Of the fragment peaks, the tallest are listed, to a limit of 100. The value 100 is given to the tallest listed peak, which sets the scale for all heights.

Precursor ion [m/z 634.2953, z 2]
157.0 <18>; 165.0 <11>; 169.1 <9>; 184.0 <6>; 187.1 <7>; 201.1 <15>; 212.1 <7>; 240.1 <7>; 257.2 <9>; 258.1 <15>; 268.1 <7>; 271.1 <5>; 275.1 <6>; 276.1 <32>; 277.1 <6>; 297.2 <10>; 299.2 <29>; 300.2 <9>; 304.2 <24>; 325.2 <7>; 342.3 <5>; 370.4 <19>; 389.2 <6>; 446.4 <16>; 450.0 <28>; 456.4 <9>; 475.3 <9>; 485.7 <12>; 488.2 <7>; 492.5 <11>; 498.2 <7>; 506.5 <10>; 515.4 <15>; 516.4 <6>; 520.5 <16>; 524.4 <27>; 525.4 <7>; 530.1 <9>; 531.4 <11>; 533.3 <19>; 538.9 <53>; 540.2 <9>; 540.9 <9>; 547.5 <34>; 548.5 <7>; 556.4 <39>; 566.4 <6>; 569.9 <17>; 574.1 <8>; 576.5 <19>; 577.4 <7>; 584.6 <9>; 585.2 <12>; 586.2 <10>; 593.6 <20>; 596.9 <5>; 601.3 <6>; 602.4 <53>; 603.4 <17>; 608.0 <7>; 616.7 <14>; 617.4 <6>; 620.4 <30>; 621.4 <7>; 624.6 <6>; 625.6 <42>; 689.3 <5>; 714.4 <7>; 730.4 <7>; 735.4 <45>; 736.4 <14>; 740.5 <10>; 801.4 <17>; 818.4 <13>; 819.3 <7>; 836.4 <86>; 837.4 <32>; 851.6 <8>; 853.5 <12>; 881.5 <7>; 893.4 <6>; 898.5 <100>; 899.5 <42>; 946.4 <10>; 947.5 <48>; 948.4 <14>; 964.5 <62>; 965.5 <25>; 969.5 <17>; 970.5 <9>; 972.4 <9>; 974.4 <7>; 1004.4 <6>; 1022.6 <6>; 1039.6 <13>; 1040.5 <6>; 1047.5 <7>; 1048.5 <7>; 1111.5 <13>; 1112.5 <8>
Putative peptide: GVM(ox)QTDSSGLEK
Confidence in the match: 0.99
Intensity explained: 36% | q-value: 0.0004 | Observed mass: 1266.576 Da
Explained peaks: 157.0 [b2], 276.1 [y2 or a3], 304.2 [b3], 389.2 [y3], 446.4 [y4], 533.3 [b5 or y5], 556.4 [y10^2], 620.4 [y6], 621.4 [y6 isotope], 625.6 [p-H2O^2], 735.4 [y7], 736.4 [y7 isotope], 836.4 [y8], 837.4 [y8 isotope], 947.5 [y9-NH3], 948.4 [y9-NH3 isotope], 964.5 [y9], 965.5 [y9 isotope], 974.4 [b10-H2O], 1111.5 [y10], 1112.5 [y10 isotope]

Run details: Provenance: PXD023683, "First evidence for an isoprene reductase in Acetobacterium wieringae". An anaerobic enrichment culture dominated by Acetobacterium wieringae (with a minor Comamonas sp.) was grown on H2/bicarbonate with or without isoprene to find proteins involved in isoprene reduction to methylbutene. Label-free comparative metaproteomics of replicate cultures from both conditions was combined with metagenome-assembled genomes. Conditions of this sample: organism: enrichment culture (Acetobacterium wieringae and Comamonas sp.); material: cells; medium: H2/bicarbonate minimal medium; treatment: no isoprene; time: 10 days. Digestion of the proteins employed trypsin. Acquisition: HCD on Orbitrap Fusion Lumos. Fragment tolerance: 0.5 m/z.